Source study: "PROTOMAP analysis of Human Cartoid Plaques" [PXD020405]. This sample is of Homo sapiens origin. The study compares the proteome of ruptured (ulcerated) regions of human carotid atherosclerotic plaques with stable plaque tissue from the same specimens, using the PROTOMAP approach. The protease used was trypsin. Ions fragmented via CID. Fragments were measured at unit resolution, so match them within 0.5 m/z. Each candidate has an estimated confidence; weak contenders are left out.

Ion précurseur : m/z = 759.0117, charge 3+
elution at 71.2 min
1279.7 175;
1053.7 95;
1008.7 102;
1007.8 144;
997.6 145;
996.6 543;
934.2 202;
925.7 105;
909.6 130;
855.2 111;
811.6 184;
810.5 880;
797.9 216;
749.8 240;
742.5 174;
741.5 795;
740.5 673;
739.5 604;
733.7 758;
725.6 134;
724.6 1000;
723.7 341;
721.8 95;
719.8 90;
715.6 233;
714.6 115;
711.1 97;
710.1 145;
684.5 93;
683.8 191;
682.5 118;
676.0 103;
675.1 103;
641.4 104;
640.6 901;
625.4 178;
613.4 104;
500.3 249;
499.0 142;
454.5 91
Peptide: C[Carbamidomethyl]QHQAQTAAPEGSVAGDSAFSR
Posterior probability: 99%
PTMs: carbamidomethylation on C1 | Monoisotopic mass: 2274.0084 Da | Error: +2.2 ppm | Bonds covered: 9 of 21 | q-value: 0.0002
Assigned peaks: 499.0 b9++ or y10++; 625.4 b5; 640.6 y13++ or b12++; 675.1 b13-H2O++; 682.5 y6; 683.8 b13++; 724.6 b14-H2O++; 733.7 b14++; 739.5 y7; 810.5 y8; 811.6 y8 isotope; 855.2 b17++; 909.6 y9; 934.2 b19++; 996.6 y10 or b9; 1007.8 b20++; 1053.7 y11; 1279.7 y13 or b12